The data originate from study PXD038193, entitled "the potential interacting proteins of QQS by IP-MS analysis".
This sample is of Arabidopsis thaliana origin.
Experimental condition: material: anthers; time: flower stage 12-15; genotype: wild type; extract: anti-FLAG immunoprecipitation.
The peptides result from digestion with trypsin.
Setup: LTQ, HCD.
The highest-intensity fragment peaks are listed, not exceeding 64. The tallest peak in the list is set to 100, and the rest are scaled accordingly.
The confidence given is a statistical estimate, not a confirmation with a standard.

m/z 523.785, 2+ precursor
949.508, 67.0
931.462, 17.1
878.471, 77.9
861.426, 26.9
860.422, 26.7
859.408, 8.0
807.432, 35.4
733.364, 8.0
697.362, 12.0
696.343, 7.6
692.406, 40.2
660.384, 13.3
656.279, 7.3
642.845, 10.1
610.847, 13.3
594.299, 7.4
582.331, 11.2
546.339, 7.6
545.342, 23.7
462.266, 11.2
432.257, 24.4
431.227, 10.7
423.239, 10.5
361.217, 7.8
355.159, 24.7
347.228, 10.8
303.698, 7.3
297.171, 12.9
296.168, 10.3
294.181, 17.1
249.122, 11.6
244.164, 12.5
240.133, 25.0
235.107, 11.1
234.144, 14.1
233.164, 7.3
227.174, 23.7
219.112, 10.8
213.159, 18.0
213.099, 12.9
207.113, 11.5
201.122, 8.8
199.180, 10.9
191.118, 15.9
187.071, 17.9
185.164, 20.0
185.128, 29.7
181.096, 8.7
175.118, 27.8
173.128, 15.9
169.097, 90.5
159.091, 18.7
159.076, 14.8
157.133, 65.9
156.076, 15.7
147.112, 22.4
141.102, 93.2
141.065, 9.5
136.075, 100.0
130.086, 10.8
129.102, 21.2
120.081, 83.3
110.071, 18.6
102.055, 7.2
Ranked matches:
1. PAADFLASVR, probability 0.99
PTMs: none | Chemical formula: C47H75N13O14 | Matched intensity: 53% | Bonds covered: 8 of 9 | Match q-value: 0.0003 | Neutral mass: 1045.555 Da | Residues the ladder does not order: S8-V9
Labelled peaks: F immonium (120.081), internal AS-18 (141.065), a2 (141.102), internal LA-28 (157.133), internal AS (159.076), b2 (169.097), y1 (175.118), internal LA (185.128), internal AD (187.071), b3 (240.133), b4 (355.159), y3 (361.217), y8-17^2+ (431.227), y4 (432.257), y5 (545.342), y6 (692.406), y7 (807.432), y8 (878.471), y9 (949.508)